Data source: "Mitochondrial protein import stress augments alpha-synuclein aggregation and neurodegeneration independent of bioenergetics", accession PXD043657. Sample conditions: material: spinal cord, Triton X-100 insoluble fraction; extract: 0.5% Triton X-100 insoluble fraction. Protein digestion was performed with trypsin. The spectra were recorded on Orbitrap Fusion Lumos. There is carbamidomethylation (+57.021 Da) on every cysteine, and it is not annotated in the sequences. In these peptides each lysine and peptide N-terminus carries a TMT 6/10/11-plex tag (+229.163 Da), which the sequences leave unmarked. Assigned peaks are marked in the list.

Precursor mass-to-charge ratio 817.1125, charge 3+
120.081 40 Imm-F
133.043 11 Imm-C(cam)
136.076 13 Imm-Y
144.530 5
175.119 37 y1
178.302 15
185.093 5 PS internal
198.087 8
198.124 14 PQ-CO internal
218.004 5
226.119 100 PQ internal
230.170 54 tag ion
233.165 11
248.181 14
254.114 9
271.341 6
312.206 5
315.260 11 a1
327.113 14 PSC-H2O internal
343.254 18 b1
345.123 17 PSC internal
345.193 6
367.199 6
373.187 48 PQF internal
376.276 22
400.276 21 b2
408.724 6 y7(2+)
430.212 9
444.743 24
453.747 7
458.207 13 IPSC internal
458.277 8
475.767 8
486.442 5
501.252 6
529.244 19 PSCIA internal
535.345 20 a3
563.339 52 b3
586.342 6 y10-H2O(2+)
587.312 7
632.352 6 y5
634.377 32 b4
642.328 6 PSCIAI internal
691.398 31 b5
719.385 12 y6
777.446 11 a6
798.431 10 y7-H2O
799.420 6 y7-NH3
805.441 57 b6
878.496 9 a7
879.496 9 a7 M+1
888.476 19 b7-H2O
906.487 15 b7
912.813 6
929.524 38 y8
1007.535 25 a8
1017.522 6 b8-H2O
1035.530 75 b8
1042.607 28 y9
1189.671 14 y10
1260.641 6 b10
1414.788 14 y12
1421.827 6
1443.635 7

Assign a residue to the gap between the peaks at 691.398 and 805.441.
The difference is 114.043, which corresponds to asparagine (N), residue mass 114.043.

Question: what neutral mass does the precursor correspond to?
2448.316 Da, which is the difference m/z − 1.00728 multiplied by 3.

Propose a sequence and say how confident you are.
LGYAGNTEPQFIIPSCIAIR 0.99

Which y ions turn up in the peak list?
y1, y5, y6, y7, y8, y9, y10 and y12.

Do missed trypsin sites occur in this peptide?
Missed sites: 0.

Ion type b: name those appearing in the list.
b1, b2, b3, b4, b5, b6, b7, b8 and b10.